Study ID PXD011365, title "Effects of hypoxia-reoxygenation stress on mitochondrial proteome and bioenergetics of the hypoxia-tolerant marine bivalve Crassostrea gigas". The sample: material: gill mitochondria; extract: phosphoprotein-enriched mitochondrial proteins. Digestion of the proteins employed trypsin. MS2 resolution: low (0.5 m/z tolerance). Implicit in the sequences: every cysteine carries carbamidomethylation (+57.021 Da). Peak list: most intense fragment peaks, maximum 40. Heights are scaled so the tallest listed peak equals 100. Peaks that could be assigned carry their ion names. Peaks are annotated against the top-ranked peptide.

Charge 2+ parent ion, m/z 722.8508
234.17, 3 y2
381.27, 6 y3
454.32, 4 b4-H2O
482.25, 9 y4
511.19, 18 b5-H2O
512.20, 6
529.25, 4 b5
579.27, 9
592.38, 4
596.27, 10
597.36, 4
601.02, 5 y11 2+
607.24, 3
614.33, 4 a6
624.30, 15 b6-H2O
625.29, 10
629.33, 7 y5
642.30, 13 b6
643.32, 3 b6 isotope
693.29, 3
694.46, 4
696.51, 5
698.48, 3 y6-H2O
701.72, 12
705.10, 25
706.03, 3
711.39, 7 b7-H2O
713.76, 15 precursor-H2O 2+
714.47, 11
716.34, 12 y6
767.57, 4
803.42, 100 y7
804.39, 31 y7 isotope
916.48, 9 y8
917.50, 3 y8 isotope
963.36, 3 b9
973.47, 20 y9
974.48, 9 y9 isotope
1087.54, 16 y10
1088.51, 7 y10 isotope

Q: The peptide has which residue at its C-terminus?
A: It is lysine (K).

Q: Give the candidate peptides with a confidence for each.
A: EDINGISSFTFSK
Conf.: confident, 99%

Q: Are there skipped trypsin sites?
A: No missed sites.

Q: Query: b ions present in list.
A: b5, b6 and b9.